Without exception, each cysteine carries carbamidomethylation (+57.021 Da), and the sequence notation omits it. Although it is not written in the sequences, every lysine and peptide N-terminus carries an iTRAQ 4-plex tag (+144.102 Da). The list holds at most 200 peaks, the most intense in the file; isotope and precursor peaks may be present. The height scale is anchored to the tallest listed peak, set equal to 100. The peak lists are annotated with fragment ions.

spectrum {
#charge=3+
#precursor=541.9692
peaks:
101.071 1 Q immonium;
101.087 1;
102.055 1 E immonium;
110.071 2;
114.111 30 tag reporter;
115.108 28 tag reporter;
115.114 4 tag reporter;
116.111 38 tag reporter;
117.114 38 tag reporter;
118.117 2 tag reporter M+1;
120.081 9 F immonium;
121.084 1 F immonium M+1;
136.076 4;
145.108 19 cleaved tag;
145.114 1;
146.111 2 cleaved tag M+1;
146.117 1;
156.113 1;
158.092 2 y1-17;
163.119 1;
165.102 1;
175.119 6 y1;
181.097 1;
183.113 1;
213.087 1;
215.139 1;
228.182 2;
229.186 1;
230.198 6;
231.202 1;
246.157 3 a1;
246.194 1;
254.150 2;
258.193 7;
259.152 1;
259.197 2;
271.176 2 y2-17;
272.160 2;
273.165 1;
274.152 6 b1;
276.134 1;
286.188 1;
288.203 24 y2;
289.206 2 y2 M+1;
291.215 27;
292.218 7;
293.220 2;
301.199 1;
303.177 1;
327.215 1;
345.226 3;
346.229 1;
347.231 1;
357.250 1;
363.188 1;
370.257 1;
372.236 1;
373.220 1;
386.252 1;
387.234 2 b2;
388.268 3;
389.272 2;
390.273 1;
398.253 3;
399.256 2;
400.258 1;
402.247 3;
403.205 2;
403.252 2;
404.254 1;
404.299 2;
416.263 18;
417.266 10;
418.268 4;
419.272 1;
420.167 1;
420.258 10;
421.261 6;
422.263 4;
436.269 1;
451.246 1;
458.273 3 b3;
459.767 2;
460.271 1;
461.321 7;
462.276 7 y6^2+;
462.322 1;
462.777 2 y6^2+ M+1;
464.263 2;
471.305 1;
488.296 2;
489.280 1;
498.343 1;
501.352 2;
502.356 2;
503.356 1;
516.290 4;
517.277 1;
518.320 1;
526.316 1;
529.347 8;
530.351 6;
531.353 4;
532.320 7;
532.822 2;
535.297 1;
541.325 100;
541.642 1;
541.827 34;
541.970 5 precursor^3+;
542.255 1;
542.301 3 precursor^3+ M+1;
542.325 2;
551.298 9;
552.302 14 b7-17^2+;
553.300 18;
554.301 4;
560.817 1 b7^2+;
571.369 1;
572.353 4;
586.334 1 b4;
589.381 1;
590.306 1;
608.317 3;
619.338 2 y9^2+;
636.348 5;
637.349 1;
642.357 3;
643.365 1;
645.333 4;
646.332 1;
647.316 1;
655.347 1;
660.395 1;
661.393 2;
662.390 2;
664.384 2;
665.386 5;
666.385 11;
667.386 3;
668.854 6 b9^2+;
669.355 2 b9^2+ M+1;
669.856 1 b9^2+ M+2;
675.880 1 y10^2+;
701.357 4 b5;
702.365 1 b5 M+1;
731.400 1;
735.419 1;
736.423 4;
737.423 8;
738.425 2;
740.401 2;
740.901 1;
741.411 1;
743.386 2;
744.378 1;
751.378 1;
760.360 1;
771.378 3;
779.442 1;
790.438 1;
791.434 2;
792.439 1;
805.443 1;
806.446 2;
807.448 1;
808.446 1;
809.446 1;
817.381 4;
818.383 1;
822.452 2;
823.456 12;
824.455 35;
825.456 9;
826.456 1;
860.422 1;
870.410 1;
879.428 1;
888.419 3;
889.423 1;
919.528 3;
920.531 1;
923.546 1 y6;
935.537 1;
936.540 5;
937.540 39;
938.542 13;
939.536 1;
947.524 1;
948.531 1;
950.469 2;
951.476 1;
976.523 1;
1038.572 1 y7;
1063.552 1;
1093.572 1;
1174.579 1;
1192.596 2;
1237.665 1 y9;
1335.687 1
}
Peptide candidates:
1) EIAQDFKTDLR (99%)
Modifications: only the fixed ones; Mass error: -0.9 ppm; Intensity explained: 30%; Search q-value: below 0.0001; Observed mass: 1622.886 Da; Stretches of unproven order: F6-K7, T8-D9

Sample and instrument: Species: Mus musculus. Experimental condition: material: sperm; itraq mix: Cmtm4 knockout and wild type. The peptides result from digestion with trypsin. MS instrument: Q Exactive.